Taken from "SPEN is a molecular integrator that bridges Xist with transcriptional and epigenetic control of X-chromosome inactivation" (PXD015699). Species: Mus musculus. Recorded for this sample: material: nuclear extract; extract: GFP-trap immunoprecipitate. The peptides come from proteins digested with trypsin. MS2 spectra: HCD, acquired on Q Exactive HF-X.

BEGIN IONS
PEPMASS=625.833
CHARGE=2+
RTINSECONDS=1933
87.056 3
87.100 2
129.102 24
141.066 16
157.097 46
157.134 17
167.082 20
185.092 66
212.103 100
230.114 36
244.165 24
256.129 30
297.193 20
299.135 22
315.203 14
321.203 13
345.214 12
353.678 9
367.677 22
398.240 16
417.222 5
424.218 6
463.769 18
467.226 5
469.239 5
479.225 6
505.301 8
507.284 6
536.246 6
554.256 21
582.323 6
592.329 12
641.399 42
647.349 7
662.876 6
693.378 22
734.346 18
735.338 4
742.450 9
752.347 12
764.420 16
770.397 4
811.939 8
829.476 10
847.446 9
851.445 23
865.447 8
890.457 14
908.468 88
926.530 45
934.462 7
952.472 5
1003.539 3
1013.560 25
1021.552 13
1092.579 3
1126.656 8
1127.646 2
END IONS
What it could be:
1) GTALGSATSGSITK: 0.99
Mods: none; Formula: C51H91N15O21; Explained intensity: 38%; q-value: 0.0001; Species: Mus musculus; Neutral mass: 1249.651 Da
Annotation: 505.301 y5+, 592.329 y6+, 693.378 y7+, 764.420 y8+, 851.445 y9+, 908.468 y10+, 1021.552 y11+, 1092.579 y12+, 230.114 b3+, 129.102 y1-H2O+, 417.222 y9-H2O++, 890.457 y10-H2O+, 1003.539 y11-H2O+, 141.066 b2-H2O+, 212.103 b3-H2O+, 469.239 b6-H2O+
Likely interfering peptide: SPAPSNPTLSPSTPAKTPK (3+, m/z 626.67): 185.092 b2+, 244.165 y2+, 256.129 b3+, 345.214 y3+, 554.256 b6+, 641.399 y6+, 742.450 y7+, 829.476 y8+, 865.447 b9+, 926.530 y9+, 952.472 b10+, 1013.560 y10+